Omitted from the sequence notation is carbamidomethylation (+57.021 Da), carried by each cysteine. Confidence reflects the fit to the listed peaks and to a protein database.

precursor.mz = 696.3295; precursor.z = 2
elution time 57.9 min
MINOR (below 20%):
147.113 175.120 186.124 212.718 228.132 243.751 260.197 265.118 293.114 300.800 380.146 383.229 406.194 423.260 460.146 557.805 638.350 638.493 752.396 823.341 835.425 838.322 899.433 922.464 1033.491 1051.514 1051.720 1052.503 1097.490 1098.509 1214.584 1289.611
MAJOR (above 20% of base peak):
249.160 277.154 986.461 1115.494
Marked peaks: y1 = 147.113 | a2 = 249.160 | y2 = 260.197 | int(YE-CO) = 265.118 | b2 = 277.154 | int(YE) = 293.114 | int(YES) = 380.146 | b3 = 406.194 | y3 = 423.260 | y5 = 638.350 | y6 = 752.396 | y7-CH4SO = 835.425 | y7 = 899.433 | y8-CH4SO = 922.464 | y8 = 986.461 | y9-H2O = 1097.490 | y9 = 1115.494
Candidate: LYESM(ox)NSQYLK
Posterior probability: 0.99
Other candidates: nothing close
Mods: oxidation on M5
Molecular formula: C61H94N14O21S
Calculated monoisotopic mass: 1390.6439 Da
Intensity explained: 77%
Backbone bonds with an ion: 8 of 10
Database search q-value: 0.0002
Precursor neutral mass: 1390.644 Da
Order not fixed by the main ion series: L1-Y2, S7-Q8

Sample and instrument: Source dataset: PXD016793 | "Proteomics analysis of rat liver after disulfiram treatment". The material is from Rattus norvegicus. Sample conditions: strain: Sprague-Dawley; material: liver; treatment: disulfiram; dose: 100 mg/kg body weight; medium: standard diet; time: 12 weeks. Proteolysis was carried out with trypsin. Mass spectrometer Q Exactive, fragmentation HCD.